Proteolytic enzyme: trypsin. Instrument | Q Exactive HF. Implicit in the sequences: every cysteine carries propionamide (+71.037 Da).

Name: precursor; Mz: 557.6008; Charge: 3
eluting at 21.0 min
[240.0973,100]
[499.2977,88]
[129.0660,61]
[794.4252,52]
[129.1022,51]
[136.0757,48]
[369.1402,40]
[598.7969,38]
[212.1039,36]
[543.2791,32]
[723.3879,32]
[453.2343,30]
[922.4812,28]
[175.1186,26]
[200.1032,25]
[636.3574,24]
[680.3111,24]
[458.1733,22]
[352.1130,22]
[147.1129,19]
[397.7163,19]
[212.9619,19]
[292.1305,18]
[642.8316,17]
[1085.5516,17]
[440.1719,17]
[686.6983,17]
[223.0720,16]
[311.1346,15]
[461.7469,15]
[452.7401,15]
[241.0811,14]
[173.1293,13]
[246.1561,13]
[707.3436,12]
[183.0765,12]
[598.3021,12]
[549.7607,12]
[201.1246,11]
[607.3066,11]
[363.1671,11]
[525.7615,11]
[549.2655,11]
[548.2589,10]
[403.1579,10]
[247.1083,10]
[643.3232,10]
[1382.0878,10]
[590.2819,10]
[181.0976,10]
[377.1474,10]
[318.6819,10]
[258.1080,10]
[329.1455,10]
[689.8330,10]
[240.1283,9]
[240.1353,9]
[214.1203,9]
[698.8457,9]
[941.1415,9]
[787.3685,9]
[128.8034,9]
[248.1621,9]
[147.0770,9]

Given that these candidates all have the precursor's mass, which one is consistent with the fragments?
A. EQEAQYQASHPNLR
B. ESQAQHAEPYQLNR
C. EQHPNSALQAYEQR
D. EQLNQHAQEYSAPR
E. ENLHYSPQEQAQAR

Final answer: A, EQEAQYQASHPNLR.

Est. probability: 99%
Annotation: 136.0757 (Imm-Y) | 175.1186 (y(1)) | 200.1032 (internal-AQ) | 212.1039 (internal-PN) | 240.0973 (b(2)-H2O) | 241.0811 (b(2)-NH3) | 258.1080 (b(2)) | 292.1305 (internal-QY) | 311.1346 (internal-QEA-H2O) | 318.6819 (y(5)^2) | 329.1455 (internal-QEA) | 363.1671 (internal-AQY) | 369.1402 (b(3)-H2O) | 397.7163 (y(7)^2) | 440.1719 (b(4)-H2O) | 452.7401 (y(8)-H2O^2) | 453.2343 (y(8)-NH3^2) | 461.7469 (y(8)^2) | 499.2977 (y(4)) | 543.2791 (y(9)^2) | 598.3021 (y(10)-H2O^2) | 598.7969 (y(10)-NH3^2) | 607.3066 (y(10)^2) | 636.3574 (y(5)) | 707.3436 (y(12)^2) | 723.3879 (y(6)) | 794.4252 (y(7)) | 922.4812 (y(8)) | 1085.5516 (y(9))